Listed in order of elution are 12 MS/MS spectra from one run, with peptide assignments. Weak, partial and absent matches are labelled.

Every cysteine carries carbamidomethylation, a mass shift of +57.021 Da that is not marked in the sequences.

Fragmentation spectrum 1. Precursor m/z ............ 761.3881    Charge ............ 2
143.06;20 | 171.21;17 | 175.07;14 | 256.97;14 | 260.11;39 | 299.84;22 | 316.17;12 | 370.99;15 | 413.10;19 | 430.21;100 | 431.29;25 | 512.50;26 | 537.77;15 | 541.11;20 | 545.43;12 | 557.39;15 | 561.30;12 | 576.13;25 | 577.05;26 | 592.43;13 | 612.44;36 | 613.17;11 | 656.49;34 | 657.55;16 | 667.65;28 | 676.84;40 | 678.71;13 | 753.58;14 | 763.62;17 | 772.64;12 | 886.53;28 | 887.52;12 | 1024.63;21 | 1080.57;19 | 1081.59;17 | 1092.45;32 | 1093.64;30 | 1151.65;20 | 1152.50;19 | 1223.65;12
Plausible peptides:
1. AVEAAGHDDLLPGTR (0.99)
Explained peaks:
143.06,a2
171.21,b2
175.07,y1
316.17,y3-NH3
430.21,y4
431.29,y4 13C
512.50,y9²⁺
541.11,y10²⁺
656.49,y6
657.55,y6 13C
886.53,y8
887.52,y8 13C
1080.57,y10
1092.45,b11
1151.65,y11

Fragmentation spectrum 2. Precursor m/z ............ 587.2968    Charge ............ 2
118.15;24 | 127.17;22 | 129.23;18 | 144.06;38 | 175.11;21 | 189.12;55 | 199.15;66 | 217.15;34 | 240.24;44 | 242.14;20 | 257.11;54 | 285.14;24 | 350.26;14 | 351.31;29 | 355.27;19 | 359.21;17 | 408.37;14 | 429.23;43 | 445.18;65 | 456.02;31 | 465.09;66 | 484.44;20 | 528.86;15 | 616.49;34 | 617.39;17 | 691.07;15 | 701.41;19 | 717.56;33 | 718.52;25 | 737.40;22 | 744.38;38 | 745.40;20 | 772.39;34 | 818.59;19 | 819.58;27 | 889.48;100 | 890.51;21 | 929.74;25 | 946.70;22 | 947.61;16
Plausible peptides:
1. QVGEVTDAAQR (0.90)
Explained peaks:
175.11,y1
257.11,a3
285.14,b3
445.18,y4
889.48,y8
890.51,y8 13C
946.70,y9
947.61,y9 13C

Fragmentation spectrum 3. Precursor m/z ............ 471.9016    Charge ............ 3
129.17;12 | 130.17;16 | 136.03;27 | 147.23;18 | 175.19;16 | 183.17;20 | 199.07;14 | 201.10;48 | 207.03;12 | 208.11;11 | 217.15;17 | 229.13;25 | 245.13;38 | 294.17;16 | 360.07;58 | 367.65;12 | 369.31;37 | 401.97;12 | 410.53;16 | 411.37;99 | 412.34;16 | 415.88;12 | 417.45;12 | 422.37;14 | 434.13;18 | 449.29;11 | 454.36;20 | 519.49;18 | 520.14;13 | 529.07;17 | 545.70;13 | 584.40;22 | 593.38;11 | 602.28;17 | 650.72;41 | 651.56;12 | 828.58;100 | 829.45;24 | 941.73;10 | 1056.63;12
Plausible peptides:
1. IDEDLGGYEKFK (0.99)
Explained peaks:
129.17,y1-H2O
130.17,y1-NH3
136.03,imm Y
147.23,y1
201.10,a2
229.13,b2
294.17,y2
422.37,y3
529.07,y9²⁺
584.40,y10-H2O²⁺
593.38,y10²⁺
650.72,y11²⁺
828.58,y7
829.45,y7 13C
941.73,y8
1056.63,y9

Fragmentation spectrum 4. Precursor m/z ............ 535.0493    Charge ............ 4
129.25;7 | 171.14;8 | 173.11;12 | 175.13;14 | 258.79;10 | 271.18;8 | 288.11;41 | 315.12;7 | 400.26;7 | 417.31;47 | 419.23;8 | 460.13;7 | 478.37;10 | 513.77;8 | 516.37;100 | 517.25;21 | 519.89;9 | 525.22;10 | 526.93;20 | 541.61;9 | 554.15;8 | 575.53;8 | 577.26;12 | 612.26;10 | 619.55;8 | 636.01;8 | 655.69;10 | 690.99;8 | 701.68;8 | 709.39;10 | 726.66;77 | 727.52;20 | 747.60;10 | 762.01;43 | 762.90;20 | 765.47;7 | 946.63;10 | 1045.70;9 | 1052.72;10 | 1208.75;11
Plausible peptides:
1. AAATYVKPLHVAGGDAVVELR (0.99)
Explained peaks:
175.13,y1
258.79,y4²⁺
271.18,y2-NH3
288.11,y2
315.12,b4
400.26,y3-NH3
417.31,y3
460.13,b5-H2O
478.37,b5
516.37,y4
517.25,y4 13C
526.93,b10²⁺
541.61,b17³⁺
554.15,y16³⁺
577.26,b6
612.26,y12²⁺ or b12²⁺
726.66,b15²⁺
762.01,b16²⁺
1052.72,b10

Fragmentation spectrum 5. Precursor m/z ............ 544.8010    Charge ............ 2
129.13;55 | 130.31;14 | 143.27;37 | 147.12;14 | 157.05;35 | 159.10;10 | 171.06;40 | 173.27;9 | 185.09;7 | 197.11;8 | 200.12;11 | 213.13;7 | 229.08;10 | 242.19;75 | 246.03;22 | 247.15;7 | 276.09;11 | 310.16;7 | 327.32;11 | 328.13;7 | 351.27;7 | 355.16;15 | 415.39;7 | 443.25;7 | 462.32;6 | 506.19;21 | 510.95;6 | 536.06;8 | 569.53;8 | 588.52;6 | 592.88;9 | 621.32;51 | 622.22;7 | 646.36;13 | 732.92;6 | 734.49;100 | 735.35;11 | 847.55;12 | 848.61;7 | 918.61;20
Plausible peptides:
1. GLAILDTETR (0.99)
Explained peaks:
143.27,a2
157.05,y1-H2O
171.06,b2
242.19,b3
276.09,y2
327.32,a4
355.16,b4
415.39,y7-H2O²⁺
506.19,y4
536.06,precursor-H2O²⁺
621.32,y5
622.22,y5 13C
734.49,y6
735.35,y6 13C
847.55,y7
848.61,y7 13C
918.61,y8

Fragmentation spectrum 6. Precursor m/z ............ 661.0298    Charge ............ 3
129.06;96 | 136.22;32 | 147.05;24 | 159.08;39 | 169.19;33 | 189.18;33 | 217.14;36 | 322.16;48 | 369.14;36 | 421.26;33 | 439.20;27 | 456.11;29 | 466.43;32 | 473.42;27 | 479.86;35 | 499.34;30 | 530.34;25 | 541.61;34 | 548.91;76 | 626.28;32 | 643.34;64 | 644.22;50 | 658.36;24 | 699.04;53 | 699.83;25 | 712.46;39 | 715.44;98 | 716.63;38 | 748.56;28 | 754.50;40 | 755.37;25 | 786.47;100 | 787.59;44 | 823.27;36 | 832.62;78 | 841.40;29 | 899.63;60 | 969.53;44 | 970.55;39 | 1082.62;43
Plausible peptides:
1. KYVSAYEQLLAGQGNVLK (0.99)
Explained peaks:
129.06,y1-H2O
136.22,imm Y
147.05,y1 or b2²⁺
421.26,b7²⁺
473.42,y4
530.34,y5
658.36,y6
712.46,b6
715.44,y7
716.63,y7 13C
786.47,y8
787.59,y8 13C
841.40,b7
899.63,y9
969.53,b8
1082.62,b9

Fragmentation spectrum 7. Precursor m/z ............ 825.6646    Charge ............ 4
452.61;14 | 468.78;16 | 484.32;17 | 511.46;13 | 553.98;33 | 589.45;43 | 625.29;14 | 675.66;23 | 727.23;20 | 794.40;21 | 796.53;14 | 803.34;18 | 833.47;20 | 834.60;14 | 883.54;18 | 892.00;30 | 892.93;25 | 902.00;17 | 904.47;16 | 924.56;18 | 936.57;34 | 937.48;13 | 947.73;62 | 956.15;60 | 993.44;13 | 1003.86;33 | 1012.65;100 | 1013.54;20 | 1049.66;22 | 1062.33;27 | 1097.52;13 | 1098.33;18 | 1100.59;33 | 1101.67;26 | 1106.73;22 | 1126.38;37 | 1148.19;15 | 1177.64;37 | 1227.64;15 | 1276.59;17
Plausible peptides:
1. VLAAHEEADIGAVLQDAETHEPVAYSVTHAR (0.90)
Explained peaks:
468.78,b9²⁺
484.32,y4
553.98,b11²⁺
589.45,b12²⁺
675.66,y18³⁺
833.47,y7
892.00,y16²⁺
904.47,y8
936.57,b9
937.48,b9 13C
956.15,y17²⁺
1003.86,y9
1012.65,y18²⁺
1049.66,b10
1062.33,y19²⁺
1097.52,y20²⁺
1100.59,y10 or b21²⁺
1106.73,b11
1126.38,y21²⁺
1177.64,b12
1276.59,b13

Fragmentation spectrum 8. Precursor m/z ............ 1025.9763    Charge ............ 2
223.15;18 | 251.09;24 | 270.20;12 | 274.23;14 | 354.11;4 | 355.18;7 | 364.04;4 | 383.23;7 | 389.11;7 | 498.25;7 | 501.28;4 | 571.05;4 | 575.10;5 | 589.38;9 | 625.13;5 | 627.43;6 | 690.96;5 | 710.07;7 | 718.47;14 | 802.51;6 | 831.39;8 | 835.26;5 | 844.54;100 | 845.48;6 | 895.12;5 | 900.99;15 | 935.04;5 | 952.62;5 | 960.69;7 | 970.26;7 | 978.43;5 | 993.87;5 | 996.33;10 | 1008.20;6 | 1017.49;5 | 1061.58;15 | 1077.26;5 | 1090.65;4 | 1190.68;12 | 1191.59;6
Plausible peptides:
1. SYLPGDLDETEIEAEDVR (0.99)
Explained peaks:
223.15,a2
251.09,b2
274.23,y2
389.11,y3
589.38,y5
710.07,y12²⁺
718.47,y6 or a7
831.39,y7
844.54,y15²⁺
900.99,y16²⁺
960.69,y8
1061.58,y9
1190.68,y10
1191.59,y10 13C

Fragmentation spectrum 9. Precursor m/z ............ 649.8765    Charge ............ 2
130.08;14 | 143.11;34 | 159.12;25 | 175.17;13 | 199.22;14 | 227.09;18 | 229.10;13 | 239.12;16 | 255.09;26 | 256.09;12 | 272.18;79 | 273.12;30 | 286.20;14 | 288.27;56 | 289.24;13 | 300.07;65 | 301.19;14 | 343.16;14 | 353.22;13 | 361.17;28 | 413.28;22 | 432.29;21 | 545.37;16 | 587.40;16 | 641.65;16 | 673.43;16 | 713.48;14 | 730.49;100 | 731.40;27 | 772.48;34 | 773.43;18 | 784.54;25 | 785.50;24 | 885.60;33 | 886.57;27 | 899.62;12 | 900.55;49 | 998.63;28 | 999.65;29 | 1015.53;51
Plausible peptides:
1. GLIDGLGQIASVR (0.99)
Explained peaks:
143.11,a2
175.17,y1
343.16,y3-H2O
361.17,y3
413.28,y8-H2O²⁺
432.29,y4
545.37,y5
673.43,y6
713.48,y7-NH3
730.49,y7
731.40,y7 13C
900.55,y9
998.63,y10-NH3
1015.53,y10

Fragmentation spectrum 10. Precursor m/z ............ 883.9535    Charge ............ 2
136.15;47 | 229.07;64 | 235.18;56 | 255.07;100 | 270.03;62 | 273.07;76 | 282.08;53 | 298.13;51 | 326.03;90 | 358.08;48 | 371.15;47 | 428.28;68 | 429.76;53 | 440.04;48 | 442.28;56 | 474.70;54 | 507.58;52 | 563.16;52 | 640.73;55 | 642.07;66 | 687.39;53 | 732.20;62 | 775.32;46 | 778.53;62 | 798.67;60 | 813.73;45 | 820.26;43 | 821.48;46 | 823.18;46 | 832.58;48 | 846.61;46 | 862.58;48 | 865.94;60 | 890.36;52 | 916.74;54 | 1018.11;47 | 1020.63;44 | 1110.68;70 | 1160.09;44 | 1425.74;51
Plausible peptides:
1. EVAAGYEVAVVVSAMSGK (0.90)
Explained peaks:
136.15,imm Y
229.07,b2
282.08,b3-H2O
371.15,b4
428.28,b5
474.70,y10²⁺
778.53,y8
890.36,b9

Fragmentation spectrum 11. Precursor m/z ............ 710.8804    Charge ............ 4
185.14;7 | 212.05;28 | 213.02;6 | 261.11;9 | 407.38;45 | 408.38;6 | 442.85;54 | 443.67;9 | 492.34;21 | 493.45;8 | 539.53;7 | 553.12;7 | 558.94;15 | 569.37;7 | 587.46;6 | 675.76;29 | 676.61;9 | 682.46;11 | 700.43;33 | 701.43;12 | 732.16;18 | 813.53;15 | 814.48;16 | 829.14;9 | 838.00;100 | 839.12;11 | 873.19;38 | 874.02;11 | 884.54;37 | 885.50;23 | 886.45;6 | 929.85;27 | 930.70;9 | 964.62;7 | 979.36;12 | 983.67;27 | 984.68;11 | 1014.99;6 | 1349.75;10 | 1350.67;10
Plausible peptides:
1. ADRPELMPLDEHLAALLNPALNRNR as its M+1 isotope (0.35)
2. VEGLNGGADDYILKPMPLDELVARVR (0.05)
Explained peaks under the best match:
407.38,b7²⁺
569.37,b5
682.46,b6
813.53,b7

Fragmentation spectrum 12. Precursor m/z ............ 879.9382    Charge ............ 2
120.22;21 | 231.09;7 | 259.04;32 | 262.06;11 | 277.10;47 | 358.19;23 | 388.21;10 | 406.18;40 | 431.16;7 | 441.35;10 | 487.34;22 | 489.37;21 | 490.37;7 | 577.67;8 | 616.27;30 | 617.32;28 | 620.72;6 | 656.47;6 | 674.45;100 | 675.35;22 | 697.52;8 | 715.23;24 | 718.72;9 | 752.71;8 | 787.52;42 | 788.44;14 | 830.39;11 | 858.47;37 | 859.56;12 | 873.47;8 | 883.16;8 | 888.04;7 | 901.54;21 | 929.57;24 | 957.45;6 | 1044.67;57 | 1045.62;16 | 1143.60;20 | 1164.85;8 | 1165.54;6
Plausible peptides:
1. [Gln->pyro-Glu]-QVFEEVDAALGQNLSR (0.99)
Explained peaks:
120.22,imm F
262.06,y2
358.19,b3
487.34,b4
489.37,y4
490.37,y4 13C
616.27,b5
617.32,y5
656.47,y6-H2O
674.45,y6
675.35,y6 13C
715.23,b6
787.52,y7
788.44,y7 13C
830.39,b7
858.47,y8
859.56,y8 13C
873.47,a8
901.54,b8
929.57,y9
1044.67,y10
1045.62,y10 13C
1143.60,y11

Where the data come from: Source species: Methylorubrum extorquens PA1. Recorded for this sample: strain: PA1; material: bacterial cells. The protease used was trypsin. The fragmentation method was HCD, and the measurements were made on Orbitrap Fusion. Fragment tolerance: 0.5 m/z.